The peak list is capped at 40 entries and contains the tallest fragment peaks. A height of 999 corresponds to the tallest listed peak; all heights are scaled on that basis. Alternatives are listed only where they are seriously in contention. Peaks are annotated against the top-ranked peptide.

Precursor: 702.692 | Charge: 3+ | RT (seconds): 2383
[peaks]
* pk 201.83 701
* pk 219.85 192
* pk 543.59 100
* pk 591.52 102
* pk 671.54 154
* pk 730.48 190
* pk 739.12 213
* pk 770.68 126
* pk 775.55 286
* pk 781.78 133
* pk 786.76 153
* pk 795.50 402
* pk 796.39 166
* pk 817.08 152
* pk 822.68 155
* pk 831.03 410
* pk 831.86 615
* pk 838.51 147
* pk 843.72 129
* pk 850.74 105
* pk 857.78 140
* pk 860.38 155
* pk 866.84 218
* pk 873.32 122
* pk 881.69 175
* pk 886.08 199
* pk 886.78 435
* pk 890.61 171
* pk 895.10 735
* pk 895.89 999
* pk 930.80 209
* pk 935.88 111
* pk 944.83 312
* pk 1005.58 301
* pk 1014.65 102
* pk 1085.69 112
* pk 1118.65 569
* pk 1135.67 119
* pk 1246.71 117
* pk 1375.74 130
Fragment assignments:
895.10 b17^2+
1118.65 b10
831.03 b15^2+
795.50 b14^2+
944.83 b18^2+
1005.58 b9
775.55 b7
866.84 b16^2+
739.12 b13^2+
886.08 b17-18^2+
890.61 b8
857.78 b16-18^2+
1375.74 b12
1246.71 b11
Best candidate: FKADELADDIKETLAAGVEA - 0.99
Mods: none; Chemical formula: C92H148N22O34; Calculated mass: 2105.0528 Da; Neutral mass: 2105.054 Da; Residues the ladder does not order: F1-A7, E19-A20

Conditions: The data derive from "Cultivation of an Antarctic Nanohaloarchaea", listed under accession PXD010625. Experimental condition: run type: fraction series; organism: Candidatus Nanohaloarchaeum antarcticus with Halorubrum lacusprofundi (enrichment co-culture); material: cells (whole cell protein extract); extract: SDS-PAGE gel slice, in-gel trypsin digest; fraction: gel slice 52-95 kDa. Proteolytic enzyme: trypsin. Acquisition was done on Orbitrap Fusion Lumos. The fragment scans are low resolution (about ±0.5 m/z).